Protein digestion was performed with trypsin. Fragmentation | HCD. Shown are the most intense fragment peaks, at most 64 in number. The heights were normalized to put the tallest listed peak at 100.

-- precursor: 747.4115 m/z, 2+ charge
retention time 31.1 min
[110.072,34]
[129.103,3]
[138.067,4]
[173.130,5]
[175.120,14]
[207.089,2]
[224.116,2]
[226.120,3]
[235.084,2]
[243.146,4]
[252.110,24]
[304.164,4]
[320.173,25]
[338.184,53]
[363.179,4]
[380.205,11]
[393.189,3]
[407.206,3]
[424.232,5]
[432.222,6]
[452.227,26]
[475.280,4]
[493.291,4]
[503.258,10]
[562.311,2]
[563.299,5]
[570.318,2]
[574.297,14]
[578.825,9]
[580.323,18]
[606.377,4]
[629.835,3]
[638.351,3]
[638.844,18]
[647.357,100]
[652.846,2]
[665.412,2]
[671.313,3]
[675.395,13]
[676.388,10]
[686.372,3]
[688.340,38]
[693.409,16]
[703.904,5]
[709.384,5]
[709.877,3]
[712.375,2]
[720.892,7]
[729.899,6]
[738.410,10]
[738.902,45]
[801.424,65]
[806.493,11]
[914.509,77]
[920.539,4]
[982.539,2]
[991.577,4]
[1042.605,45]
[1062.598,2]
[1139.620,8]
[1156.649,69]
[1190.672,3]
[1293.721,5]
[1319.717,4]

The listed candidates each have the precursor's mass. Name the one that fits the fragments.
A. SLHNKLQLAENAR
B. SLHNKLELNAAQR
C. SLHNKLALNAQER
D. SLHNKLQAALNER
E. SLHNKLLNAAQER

Best fit: E
Match counts for b and y ions: 14 for A, 14 for B, 20 for C, 16 for D and 22 for E.

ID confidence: 99%
Assigned peaks:
647.36,y(11)++
914.51,y(8)
1156.65,y(10)
801.42,y(7)
338.18,b(3)
738.90,parent-NH3++
1042.61,y(9)
688.34,y(6)
110.07,immonium H
452.23,b(4)
320.17,b(3)-H2O
252.11,HN internal
580.32,b(5)
638.84,y(11)-NH3++
693.41,b(6)
574.30,y(5)
175.12,y(1)
675.40,b(6)-H2O
380.21,HNK internal
806.49,b(7)
738.41,parent-H2O++
503.26,y(4)
578.83,y(10)++
1139.62,y(10)-NH3
432.22,y(3)
563.30,b(5)-NH3
424.23,a(4)
173.13,a(2)
703.90,y(12)++
991.58,b(9)
493.29,LHNK internal
920.54,b(8)
304.16,y(2)
243.15,NK internal
1319.72,b(12)
1190.67,b(11)
671.31,y(6)-NH3
638.35,y(11)-H2O++
224.12,HN-CO internal
665.41,a(6)
562.31,b(5)-H2O
570.32,y(10)-NH3++